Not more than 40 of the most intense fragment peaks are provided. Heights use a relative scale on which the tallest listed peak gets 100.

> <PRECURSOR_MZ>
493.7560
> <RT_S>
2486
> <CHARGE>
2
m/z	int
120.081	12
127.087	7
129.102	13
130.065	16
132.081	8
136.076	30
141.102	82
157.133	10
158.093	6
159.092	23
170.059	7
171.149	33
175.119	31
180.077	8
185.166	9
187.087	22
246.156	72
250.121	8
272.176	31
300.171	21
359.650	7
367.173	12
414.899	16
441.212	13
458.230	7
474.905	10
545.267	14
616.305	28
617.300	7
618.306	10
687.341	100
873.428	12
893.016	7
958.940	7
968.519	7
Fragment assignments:
- y1, 175.119
- y2, 246.156
- y5, 545.267
- y6, 616.305
- y7, 687.341
- y8, 873.428
- b2, 300.171
- y1-NH3, 158.093
- y4-NH3, 441.212
- a2, 272.176
- immonium W, 159.092
ID: LWAASPDAR
Probability correct: 0.99
Other contenders: -
Mods: none | Calculated monoisotopic mass: 985.4981 Da | Precursor error: -0.7 ppm | Explained intensity: 50% | Bonds covered: 6 of 8 | Source protein: Uncharacterized protein (PTSG_05667, F2UBV7) | Precursor neutral mass: 985.497 Da

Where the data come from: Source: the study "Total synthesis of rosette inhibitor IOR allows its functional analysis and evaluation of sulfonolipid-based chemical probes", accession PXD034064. The study examines the function and protein binding partners of the bacterial sulfonolipid IOR-1A, an inhibitor of rosette formation in the choanoflagellate Salpingoeca rosetta. Synthetic photoaffinity IOR probes were applied to live cells or lysates of S. rosetta and of the bacteria Algoriphagus machipongonensis and Echinicola pacifica. After UV crosslinking, probe-bound proteins were enriched and identified by chemical proteomics. Digestion protease: trypsin.